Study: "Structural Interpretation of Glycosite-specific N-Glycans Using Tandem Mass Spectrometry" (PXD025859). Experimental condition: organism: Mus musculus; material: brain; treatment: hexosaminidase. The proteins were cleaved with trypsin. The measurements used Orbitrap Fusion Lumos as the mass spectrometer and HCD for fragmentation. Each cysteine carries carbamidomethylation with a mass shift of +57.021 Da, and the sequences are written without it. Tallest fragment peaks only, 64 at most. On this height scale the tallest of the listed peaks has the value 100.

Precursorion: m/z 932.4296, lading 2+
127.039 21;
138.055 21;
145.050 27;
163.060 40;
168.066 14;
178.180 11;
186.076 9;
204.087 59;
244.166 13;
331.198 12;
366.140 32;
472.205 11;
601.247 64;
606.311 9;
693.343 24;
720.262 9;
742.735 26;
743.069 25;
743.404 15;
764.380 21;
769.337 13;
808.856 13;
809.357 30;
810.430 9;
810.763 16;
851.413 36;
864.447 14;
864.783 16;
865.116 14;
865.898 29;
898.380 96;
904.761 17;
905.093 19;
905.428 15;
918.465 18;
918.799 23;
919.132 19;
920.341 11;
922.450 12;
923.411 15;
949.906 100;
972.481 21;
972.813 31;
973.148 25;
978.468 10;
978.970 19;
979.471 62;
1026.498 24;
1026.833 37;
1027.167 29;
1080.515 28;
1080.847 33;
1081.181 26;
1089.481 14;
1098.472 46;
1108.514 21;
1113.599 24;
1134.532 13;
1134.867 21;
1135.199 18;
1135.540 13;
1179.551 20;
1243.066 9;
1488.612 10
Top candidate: GSPTAAEGEAASAASSTSSPK [70%]
Precursor neutral mass: 1862.845 Da
Peak identities:
244.166: y2
331.198: y3
606.311: y6
693.343: y7
764.380: y8
905.428: y10-NH3
922.450: y10